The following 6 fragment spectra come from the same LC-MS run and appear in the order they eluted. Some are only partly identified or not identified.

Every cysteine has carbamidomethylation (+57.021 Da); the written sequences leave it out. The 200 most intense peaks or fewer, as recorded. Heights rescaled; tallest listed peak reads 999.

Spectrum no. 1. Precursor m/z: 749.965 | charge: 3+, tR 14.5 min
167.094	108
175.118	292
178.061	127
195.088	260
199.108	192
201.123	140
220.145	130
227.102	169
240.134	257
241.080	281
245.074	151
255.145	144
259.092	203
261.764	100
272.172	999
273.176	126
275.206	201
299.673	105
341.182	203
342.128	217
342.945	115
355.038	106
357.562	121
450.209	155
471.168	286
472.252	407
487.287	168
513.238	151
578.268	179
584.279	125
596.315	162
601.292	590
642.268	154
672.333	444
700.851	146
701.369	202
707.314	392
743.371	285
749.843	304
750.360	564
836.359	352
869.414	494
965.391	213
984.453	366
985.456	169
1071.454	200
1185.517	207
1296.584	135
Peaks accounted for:
m/z 167.094: a2
m/z 175.118: y1
m/z 195.088: b2
m/z 199.108: int(EP-CO)
m/z 227.102: int(EP)
m/z 241.080: int(EE-H2O)
m/z 255.145: y2-NH3
m/z 259.092: int(EE)
m/z 272.172: y2
m/z 273.176: y2 13C
m/z 450.209: b5
m/z 472.252: y4
m/z 578.268: b7
m/z 584.279: y5-NH3
m/z 601.292: y5
m/z 672.333: y6
m/z 707.314: b8
m/z 743.371: y7
m/z 836.359: b9
m/z 869.414: y9-H3PO4
m/z 965.391: b10
m/z 984.453: y10-H3PO4
m/z 985.456: y10-H3PO4 13C
m/z 1071.454: y11-H3PO4
m/z 1185.517: y13-H3PO4
Likeliest peptide: GHPSAGAEEEGGSDGS[Phospho]AAEAEPR
Conf.: 0.98
Other contenders: n/a
Matched intensity: 63%
Residues the ladder does not order: G1-H2, P3-A5, G6-A7, G11-S16, A20-E21

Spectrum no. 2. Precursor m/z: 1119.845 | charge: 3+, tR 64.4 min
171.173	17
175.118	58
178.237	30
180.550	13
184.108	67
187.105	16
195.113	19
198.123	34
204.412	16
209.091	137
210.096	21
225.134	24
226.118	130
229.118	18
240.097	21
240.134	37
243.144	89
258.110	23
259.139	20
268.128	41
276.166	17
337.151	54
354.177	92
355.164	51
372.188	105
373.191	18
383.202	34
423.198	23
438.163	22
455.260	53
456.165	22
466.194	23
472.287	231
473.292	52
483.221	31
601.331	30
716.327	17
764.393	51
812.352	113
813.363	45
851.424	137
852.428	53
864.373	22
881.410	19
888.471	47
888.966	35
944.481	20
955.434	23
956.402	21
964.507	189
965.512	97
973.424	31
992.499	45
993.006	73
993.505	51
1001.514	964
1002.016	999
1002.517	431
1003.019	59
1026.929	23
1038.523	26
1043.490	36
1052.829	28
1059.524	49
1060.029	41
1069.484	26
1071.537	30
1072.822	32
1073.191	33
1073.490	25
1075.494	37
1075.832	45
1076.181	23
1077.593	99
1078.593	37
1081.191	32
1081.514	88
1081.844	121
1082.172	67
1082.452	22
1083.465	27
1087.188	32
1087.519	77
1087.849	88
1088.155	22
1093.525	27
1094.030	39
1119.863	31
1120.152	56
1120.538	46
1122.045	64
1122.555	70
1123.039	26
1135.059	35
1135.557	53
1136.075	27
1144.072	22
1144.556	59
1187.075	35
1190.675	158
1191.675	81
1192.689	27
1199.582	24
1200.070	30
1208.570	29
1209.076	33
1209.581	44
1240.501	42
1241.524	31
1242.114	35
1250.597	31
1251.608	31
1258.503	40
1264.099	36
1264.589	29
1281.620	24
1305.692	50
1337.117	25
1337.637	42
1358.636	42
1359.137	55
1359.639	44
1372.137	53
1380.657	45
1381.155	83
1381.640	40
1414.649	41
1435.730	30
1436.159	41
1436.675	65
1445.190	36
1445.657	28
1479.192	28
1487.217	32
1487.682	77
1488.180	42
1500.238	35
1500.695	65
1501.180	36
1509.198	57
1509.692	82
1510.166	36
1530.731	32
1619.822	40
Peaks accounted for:
m/z 175.118: y1
m/z 225.134: b2-H2O
m/z 226.118: b2-NH3
m/z 229.118: int(DL)
m/z 240.097: int(EQ-H2O)
m/z 243.144: b2
m/z 258.110: int(EQ)
m/z 259.139: y2-NH3
m/z 276.166: y2
m/z 354.177: b3-H2O
m/z 355.164: b3-NH3
m/z 372.188: b3
m/z 373.191: b3 13C
m/z 383.202: int(PER)
m/z 455.260: y4-NH3
m/z 472.287: y4
m/z 473.292: y4 13C
m/z 483.221: b4-NH3
m/z 601.331: y5
m/z 716.327: b6
m/z 764.393: y6
m/z 851.424: y7
m/z 852.428: y7 13C
m/z 888.471: y15^2+
m/z 888.966: y15^2+ 13C
m/z 944.481: y16-NH3^2+
m/z 956.402: b8-NH3
m/z 964.507: y8
m/z 965.512: y8 13C
m/z 973.424: b8
m/z 992.499: y17-H2O^2+
m/z 993.006: y17-NH3^2+
m/z 993.505: y17-NH3^2+ 13C
m/z 1001.514: y17^2+
m/z 1002.016: y17^2+ 13C
m/z 1002.517: y17^2+ 13C2
m/z 1003.019: y17^2+ 13C3
m/z 1077.593: y9
m/z 1078.593: y9 13C
m/z 1087.188: parent-H3PO4^3+
m/z 1087.519: parent-H3PO4^3+ 13C
m/z 1087.849: parent-H3PO4^3+ 13C2
m/z 1144.072: y20-H3PO4^2+
m/z 1190.675: y10
m/z 1191.675: y10 13C
m/z 1192.689: y10 13C2
m/z 1208.570: y21-H3PO4^2+
m/z 1209.076: y21-H3PO4^2+ 13C
m/z 1209.581: y21-H3PO4^2+ 13C2
m/z 1258.503: b11-H3PO4
m/z 1305.692: y11
m/z 1380.657: y24-H3PO4^2+
m/z 1381.155: y24-H3PO4^2+ 13C
m/z 1509.198: y26-H3PO4^2+
m/z 1509.692: y26-H3PO4^2+ 13C
m/z 1619.822: y14
Likeliest peptide: NKEQSEQETS[Phospho]DPERGQEDLILSYEPVTR
Conf.: 0.75
Other contenders: NKEQSEQET[Phospho]SDPERGQEDLILSYEPVTR (confidence 0.25)
The peaks do not settle the modification site.

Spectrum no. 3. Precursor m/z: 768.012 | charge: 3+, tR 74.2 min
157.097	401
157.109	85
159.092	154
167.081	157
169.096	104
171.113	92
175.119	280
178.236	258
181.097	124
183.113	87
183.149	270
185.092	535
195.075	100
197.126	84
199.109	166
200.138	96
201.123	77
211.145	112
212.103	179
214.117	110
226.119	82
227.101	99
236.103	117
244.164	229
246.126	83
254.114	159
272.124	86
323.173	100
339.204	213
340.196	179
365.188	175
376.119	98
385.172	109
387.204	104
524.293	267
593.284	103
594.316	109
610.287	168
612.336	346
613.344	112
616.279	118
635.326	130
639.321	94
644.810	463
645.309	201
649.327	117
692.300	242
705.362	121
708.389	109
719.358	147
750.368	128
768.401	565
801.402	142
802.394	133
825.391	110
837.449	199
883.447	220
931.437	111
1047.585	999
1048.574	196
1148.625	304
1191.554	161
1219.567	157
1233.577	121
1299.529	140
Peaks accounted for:
m/z 157.097: a2
m/z 159.092: Imm-W
m/z 167.081: b2-H2O
m/z 185.092: b2
m/z 244.164: y2
m/z 254.114: b3-H2O
m/z 272.124: b3
m/z 340.196: int(PNK)
m/z 610.287: y11^2+
m/z 692.300: y6
m/z 1219.567: y11
Likeliest peptide: SPSPTFS[Phospho]WLPNKTSPPSS[Phospho]PK
Conf.: 0.15
Other contenders: S[Phospho]PSPTFSWLPNKTSPPSS[Phospho]PK (confidence 0.10); SPSPTFSWLPNKTS[Phospho]PPSS[Phospho]PK (confidence 0.10); SPSPTFS[Phospho]WLPNKTS[Phospho]PPSSPK (confidence 0.10)
The peaks do not settle the modification site.

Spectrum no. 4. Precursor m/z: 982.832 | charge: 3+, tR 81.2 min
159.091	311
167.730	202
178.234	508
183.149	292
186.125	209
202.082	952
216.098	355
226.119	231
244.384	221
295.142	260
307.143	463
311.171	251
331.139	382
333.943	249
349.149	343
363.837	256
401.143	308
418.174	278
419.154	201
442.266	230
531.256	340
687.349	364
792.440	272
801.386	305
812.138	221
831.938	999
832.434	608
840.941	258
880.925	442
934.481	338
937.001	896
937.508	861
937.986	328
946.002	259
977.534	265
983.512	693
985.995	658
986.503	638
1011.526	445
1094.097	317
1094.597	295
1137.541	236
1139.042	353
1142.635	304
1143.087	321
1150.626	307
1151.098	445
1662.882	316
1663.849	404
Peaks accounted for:
m/z 202.082: b2
m/z 216.098: int(TN)
m/z 307.143: y2
m/z 311.171: int(NVP)
m/z 331.139: b3-H2O
m/z 349.149: b3
m/z 418.174: b4-H2O
m/z 419.154: b4-NH3
m/z 442.266: int(LLTN)
m/z 531.256: b5-H2O
m/z 687.349: y6
m/z 801.386: y8
m/z 831.938: y16-H3PO4^2+
m/z 832.434: y16-H3PO4^2+ 13C
m/z 880.925: y16^2+
m/z 937.001: y18-H3PO4^2+
m/z 937.508: y18-H3PO4^2+ 13C
m/z 985.995: y18^2+
m/z 986.503: y18^2+ 13C
m/z 1011.526: y10
m/z 1094.097: y21-H3PO4^2+
m/z 1094.597: y21-H3PO4^2+ 13C
m/z 1143.087: y21^2+
m/z 1150.626: y22-H3PO4^2+
m/z 1662.882: y16-H3PO4
Likeliest peptide: SNFSLLTNVPIPSNKRS[Phospho]PLGGPPSVCK
Conf.: 0.80
Other contenders: SNFSLLTNVPIPS[Phospho]NKRSPLGGPPSVCK (confidence 0.10)
The peaks do not settle the modification site.

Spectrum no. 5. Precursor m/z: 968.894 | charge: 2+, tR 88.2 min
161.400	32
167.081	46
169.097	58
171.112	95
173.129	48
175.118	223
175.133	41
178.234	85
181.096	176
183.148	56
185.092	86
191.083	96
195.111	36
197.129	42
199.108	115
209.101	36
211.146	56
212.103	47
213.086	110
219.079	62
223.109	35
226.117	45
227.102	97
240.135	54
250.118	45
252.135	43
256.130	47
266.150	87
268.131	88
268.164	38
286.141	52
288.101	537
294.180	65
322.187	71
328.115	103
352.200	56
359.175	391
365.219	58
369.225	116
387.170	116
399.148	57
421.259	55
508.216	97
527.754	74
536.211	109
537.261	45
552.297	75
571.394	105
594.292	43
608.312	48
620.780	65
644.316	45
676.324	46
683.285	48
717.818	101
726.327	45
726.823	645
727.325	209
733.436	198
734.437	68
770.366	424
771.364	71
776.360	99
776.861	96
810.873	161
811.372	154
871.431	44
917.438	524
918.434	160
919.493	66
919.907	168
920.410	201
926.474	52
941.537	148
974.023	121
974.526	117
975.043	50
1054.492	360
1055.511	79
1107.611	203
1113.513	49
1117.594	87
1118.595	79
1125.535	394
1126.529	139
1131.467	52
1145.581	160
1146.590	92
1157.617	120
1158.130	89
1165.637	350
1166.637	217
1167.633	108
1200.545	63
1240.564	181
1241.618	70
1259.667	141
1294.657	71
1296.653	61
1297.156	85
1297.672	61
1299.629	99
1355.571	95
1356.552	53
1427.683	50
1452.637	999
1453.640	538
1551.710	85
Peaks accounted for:
m/z 175.118: y1
m/z 185.092: int(PD-CO)
m/z 191.083: a2
m/z 197.129: int(VP)
m/z 209.101: int(AH)
m/z 213.086: int(PD)
m/z 219.079: b2
m/z 288.101: b3-H3PO4
m/z 322.187: y2
m/z 328.115: int(PDD)
m/z 387.170: b4-H3PO4
m/z 399.148: int(PDDA)
m/z 421.259: y3
m/z 527.754: y8^2+
m/z 536.211: int(PDDAH)
m/z 552.297: y4
m/z 620.780: y10^2+
m/z 717.818: y12-H2O^2+
m/z 726.823: y12^2+
m/z 727.325: y12^2+ 13C
m/z 770.366: y6
m/z 771.364: y6 13C
m/z 776.360: y13^2+
m/z 776.861: y13^2+ 13C
m/z 810.873: y14-H3PO4^2+
m/z 811.372: y14-H3PO4^2+ 13C
m/z 917.438: y7
m/z 918.434: y7 13C
m/z 919.907: parent-H3PO4^2+
m/z 920.410: parent-H3PO4^2+ 13C
m/z 1054.492: y8
m/z 1125.535: y9
m/z 1126.529: y9 13C
m/z 1240.564: y10
m/z 1355.571: y11
m/z 1452.637: y12
m/z 1453.640: y12 13C
m/z 1551.710: y13
Likeliest peptide: SMS[Phospho]VPDDAHFSMMVFR
Conf.: 0.98
Other contenders: n/a
Matched intensity: 56%
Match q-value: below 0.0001
Residues the ladder does not order: S1-M2, S11-M12

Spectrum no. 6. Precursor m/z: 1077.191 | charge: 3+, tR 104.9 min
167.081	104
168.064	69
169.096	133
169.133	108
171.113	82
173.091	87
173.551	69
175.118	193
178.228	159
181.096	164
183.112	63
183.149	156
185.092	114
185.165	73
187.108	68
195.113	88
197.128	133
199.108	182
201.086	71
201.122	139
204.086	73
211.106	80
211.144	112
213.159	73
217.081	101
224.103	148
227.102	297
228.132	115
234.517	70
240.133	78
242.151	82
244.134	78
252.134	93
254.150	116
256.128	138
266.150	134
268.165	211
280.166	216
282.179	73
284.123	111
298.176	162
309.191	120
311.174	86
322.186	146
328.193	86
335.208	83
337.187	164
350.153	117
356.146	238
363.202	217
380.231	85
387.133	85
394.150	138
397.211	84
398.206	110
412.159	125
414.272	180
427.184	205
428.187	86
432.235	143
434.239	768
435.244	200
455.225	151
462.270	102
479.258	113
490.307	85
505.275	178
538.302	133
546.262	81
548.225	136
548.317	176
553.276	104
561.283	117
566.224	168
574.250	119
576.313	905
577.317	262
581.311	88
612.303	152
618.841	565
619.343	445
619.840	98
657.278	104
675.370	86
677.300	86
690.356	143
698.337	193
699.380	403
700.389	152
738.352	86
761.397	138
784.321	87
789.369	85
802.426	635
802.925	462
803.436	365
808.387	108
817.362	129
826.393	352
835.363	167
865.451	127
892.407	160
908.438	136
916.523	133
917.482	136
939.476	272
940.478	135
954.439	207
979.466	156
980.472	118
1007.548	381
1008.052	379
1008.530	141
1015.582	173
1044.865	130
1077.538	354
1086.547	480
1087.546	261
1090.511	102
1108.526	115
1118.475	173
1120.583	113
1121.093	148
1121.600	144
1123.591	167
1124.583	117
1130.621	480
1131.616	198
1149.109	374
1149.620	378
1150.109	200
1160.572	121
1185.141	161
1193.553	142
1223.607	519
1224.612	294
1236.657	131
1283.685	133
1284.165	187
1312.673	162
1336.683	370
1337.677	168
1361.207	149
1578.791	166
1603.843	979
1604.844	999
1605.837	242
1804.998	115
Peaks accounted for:
m/z 175.118: y1
m/z 252.134: int(PGP)
m/z 256.128: int(GPT)
m/z 268.165: int(LPG)
m/z 280.166: int(PLS-H2O)
m/z 284.123: int(GPE)
m/z 298.176: int(PLS)
m/z 412.159: b7-H3PO4
m/z 432.235: y3
m/z 561.283: y4
m/z 566.224: b9-H3PO4
m/z 612.303: y9^2+
m/z 698.337: y5
m/z 802.426: y13^2+
m/z 802.925: y13^2+ 13C
m/z 808.387: y6-H2O
m/z 826.393: y6
m/z 835.363: b12-H3PO4
m/z 939.476: y7
m/z 940.478: y7 13C
m/z 1007.548: y17^2+
m/z 1008.052: y17^2+ 13C
m/z 1086.547: y8
m/z 1087.546: y8 13C
m/z 1118.475: b15-H3PO4
m/z 1120.583: y19^2+
m/z 1121.093: y19^2+ 13C
m/z 1121.600: y19^2+ 13C2
m/z 1149.109: y20^2+
m/z 1149.620: y20^2+ 13C
m/z 1223.607: y9
m/z 1224.612: y9 13C
m/z 1283.685: y23^2+
m/z 1336.683: y10
m/z 1337.677: y10 13C
m/z 1603.843: y13
m/z 1604.844: y13 13C
m/z 1605.837: y13 13C2
Likeliest peptide: GGGGGGS[Phospho]PGPTAGPEPLSLPGILHFIQHEWAR
Conf.: 0.90
Other contenders: n/a
Matched intensity: 38%
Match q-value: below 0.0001
Residues the ladder does not order: G1-G9, P10-A12, P14-E15, P16-L19, P20-I22, W30-A31

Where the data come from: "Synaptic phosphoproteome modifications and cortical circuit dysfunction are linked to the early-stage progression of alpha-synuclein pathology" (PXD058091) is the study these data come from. Organism: Mus musculus. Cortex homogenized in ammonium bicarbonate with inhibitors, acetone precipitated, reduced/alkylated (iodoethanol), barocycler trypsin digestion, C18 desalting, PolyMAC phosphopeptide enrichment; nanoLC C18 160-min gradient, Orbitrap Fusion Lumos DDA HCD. Sample details: strain: C57; material: sensorimotor cortex homogenate; treatment: alpha-synuclein preformed fibrils; time: 3 months post-injection; extract: phosphopeptide enrichment (PolyMAC). The proteins were cleaved with trypsin. Instrument: Orbitrap Fusion Lumos; fragmentation: HCD.